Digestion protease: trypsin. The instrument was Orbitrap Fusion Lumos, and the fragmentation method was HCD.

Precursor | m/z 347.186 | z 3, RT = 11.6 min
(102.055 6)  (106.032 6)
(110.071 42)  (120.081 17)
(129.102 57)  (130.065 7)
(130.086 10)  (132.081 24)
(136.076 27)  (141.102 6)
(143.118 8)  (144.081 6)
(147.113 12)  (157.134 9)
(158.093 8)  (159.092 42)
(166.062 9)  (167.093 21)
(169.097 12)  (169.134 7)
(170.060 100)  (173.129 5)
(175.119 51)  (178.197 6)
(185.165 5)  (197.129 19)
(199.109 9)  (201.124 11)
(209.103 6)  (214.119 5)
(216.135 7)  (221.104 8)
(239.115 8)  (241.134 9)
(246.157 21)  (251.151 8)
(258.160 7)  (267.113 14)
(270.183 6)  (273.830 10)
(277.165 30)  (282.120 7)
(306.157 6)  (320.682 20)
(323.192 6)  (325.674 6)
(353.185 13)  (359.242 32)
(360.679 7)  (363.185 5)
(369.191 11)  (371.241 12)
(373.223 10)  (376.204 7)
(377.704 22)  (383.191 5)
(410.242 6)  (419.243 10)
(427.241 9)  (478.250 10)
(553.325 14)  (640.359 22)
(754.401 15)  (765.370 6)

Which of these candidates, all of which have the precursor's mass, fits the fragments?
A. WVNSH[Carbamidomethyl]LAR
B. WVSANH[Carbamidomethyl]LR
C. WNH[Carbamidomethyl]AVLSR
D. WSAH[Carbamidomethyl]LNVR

Option A: WVNSH[Carbamidomethyl]LAR.

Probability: 90%
Peak labels: immonium H (110.071), y1-NH3 (158.093), immonium W (159.092), y1 (175.119), y2 (246.157), a2 (258.160), y4++ (277.165), y5++ (320.682), y3 (359.242), y6-NH3++ (369.191), y6++ (377.704), y7++ (427.241), y4 (553.325), y5 (640.359), y6 (754.401)